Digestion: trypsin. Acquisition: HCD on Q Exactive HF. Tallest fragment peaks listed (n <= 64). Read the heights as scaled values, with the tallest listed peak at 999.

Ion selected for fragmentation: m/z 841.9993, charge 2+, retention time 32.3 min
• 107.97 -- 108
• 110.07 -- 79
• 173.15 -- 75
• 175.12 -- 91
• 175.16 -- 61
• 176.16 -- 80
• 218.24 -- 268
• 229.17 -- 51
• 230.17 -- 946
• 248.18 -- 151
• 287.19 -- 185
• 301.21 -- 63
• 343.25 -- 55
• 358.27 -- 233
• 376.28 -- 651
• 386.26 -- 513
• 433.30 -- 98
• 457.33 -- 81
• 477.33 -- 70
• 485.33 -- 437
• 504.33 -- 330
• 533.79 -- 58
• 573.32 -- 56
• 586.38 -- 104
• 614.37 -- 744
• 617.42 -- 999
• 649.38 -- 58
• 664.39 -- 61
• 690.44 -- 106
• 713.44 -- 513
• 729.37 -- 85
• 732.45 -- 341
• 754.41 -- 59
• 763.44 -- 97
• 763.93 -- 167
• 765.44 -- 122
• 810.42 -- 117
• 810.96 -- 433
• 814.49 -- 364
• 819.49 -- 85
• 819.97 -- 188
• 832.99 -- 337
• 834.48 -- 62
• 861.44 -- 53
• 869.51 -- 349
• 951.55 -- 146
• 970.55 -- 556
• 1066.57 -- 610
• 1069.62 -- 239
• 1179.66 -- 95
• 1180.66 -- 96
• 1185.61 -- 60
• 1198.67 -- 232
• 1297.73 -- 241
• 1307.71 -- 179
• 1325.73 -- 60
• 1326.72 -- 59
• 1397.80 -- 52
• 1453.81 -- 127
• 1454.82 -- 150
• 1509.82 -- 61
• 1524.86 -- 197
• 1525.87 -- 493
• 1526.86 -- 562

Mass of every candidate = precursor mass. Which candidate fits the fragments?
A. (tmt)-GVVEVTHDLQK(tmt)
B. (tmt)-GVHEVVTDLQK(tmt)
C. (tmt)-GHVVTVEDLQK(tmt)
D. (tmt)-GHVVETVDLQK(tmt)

A, namely (tmt)-GVVEVTHDLQK(tmt). b and y ion matches: 21 for A, 13 for B, 10 for C and 10 for D.

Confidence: firm
Peaks accounted for: [(376.28, "y1"), (504.33, "y2"), (617.42, "y3"), (732.45, "y4"), (869.51, "y5"), (970.55, "y6"), (1069.62, "y7"), (1198.67, "y8"), (1297.73, "y9"), (649.38, "y9++"), (287.19, "b1"), (386.26, "b2"), (485.33, "b3"), (614.37, "b4"), (713.44, "b5"), (814.49, "b6"), (951.55, "b7"), (1066.57, "b8"), (533.79, "b8++"), (1179.66, "b9"), (1307.71, "b10"), (1180.66, "y8-H2O"), (358.27, "a2"), (457.33, "a3"), (586.38, "a4"), (832.99, "parent-H2O++"), (110.07, "imm H"), (230.17, "tag ion")]